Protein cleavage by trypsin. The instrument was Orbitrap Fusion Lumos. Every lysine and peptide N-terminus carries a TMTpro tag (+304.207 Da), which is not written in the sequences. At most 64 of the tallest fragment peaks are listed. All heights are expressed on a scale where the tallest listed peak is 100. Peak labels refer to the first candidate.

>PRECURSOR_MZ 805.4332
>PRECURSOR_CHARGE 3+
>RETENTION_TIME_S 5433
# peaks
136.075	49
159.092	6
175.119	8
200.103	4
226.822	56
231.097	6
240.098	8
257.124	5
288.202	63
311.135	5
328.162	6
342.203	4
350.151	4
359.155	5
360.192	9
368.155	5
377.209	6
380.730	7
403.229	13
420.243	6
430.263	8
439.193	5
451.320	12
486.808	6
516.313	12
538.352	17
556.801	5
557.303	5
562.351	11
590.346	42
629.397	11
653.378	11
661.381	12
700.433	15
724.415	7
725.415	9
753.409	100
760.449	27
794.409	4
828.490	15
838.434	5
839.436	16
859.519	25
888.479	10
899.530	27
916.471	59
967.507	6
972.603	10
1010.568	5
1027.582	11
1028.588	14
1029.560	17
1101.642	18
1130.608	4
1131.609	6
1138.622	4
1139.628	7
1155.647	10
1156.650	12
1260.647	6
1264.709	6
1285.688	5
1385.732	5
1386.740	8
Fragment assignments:
- 175.119: y1
- 288.202: y2
- 403.229: y3
- 516.313: y4
- 629.397: y5
- 700.433: y6
- 828.490: y7
- 899.530: y8
- 1027.582: y9
- 1155.647: y10
- 1385.732: y12
- 420.243: b1
- 590.346: b3
- 753.409: b4
- 916.471: b5
- 1029.560: b6
- 1130.608: b7
- 1010.568: y9-NH3
- 1138.622: y10-NH3
- 562.351: a3
- 725.415: a4
- 888.479: a5
- 200.103: QA internal
- 231.097: TE internal
- 257.124: QQ internal
- 328.162: QQA internal
- 342.203: ILD internal
- 359.155: TEQ internal
- 136.075: Y immonium
- 1028.588: y9 iso1
- 1156.650: y10 iso1
- 1386.740: y12 iso1
Possible peptides:
1. DGLYYLTEQQAQAILDLR 99%
PTMs: only the fixed ones; Elemental formula: C102[13C]7H173N25[15N]2O34; Calculated mass: 2413.2814 Da; Share of listed intensity explained: 63%; Bonds covered: 16 of 17; Order not shown by the fragments: G2-L3